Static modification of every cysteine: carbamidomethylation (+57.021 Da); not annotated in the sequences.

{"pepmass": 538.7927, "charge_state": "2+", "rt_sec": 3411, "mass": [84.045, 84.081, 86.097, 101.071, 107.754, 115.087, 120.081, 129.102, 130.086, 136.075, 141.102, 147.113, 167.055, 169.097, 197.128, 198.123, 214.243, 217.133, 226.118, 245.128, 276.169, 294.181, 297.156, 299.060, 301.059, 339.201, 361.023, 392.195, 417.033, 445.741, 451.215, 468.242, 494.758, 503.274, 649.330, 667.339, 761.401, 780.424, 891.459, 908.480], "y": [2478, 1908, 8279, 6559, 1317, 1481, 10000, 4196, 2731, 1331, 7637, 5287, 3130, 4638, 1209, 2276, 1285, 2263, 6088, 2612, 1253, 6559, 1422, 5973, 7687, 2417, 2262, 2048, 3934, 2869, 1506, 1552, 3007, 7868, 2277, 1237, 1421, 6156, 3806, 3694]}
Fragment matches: {"120.08": "imm. F", "86.10": "imm. L/I", "503.27": "y8 2+", "141.10": "a2", "101.07": "imm. Q", "294.18": "y2", "780.42": "y6", "226.12": "int PQ", "147.11": "y1", "169.10": "b2", "129.10": "y1-H2O", "891.46": "y7-NH3", "908.48": "y7", "494.76": "y8-NH3 2+", "445.74": "y7-H2O 2+", "130.09": "y1-NH3", "245.13": "int PF", "84.05": "imm. E-H2O", "339.20": "int PQL", "649.33": "y5-H2O", "198.12": "int PQ-CO", "217.13": "int PF-CO", "392.20": "int PFF", "84.08": "imm. K-NH3", "468.24": "int PQLE", "297.16": "b3", "276.17": "y2-H2O", "667.34": "y5"}
Shortlist:
* APQLEPFFK (confident)
Modified residues: none | Formula: C53H77N11O13 | Precursor error: +0.6 ppm | Bond coverage: 6 of 8 | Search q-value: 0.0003 | Protein's organism: Aspergillus brasiliensis

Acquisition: The sample under study is from Aspergillus brasiliensis CBS 101740. Recorded for this sample: strain: CBS 101740; material: conidia; treatment: pulsed light; dose: 1.24 J/cm2. The digesting enzyme was trypsin. Mass spectrometer used: Q Exactive HF.